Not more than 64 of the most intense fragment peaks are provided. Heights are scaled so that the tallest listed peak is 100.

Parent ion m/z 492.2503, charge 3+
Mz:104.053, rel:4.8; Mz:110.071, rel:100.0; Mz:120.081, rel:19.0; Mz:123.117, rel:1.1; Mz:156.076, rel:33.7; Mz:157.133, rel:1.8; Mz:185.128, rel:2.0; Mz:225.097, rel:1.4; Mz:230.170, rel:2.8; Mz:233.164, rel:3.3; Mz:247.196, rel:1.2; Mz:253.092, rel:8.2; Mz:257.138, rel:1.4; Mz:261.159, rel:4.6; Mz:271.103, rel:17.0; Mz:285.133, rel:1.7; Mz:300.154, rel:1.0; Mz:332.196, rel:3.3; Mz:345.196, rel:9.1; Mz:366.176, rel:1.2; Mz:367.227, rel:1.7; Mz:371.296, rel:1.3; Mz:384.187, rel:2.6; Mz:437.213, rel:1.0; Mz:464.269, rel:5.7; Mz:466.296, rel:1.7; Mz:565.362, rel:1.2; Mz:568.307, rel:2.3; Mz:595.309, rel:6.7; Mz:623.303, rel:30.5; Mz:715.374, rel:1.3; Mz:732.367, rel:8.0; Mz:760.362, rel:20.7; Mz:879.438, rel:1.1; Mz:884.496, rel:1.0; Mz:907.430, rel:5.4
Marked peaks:
- y1 +H, 156.076
- y2 +D, 271.103
- y3 +I, 384.187
- y5 +LA, 568.307
- y6 +F, 715.374
- b1 +(tmt)-D, 345.196
- b3 +FM, 623.303
- b4 +H, 760.362
- b5 +F, 907.430
- y2-H2O, 253.092
- y3-H2O, 366.176
- y4-H2O, 437.213
- a2, 464.269
- a3, 595.309
- a4, 732.367
- a5, 879.438
- internal LA-CO, 157.133
- internal LA, 185.128
- internal FL-CO, 233.164
- internal HF-CO, 257.138
- internal FL, 261.159
- internal HF, 285.133
- internal AID, 300.154
- internal FLA, 332.196
- imm. M, 104.053
- imm. H, 110.071
- imm. F, 120.081
- cleaved tag, 230.170
Interpretation: (tmt)-DFMHFLAIDH, 99%
PTMs: a TMT 6/10/11-plex tag on the N-terminus
Chemical formula: C66[13C]4H100N15[15N]O17S
Error: +0.9 ppm
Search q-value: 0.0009
Organism: Nematostella vectensis
Stretches of unproven order: F2-M3, L6-A7

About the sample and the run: Organism(s): Nematostella vectensis. Experimental condition: material: decellularized mesoglea (extracellular matrix). The proteins underwent trypsin digestion. Instrument used: Q Exactive.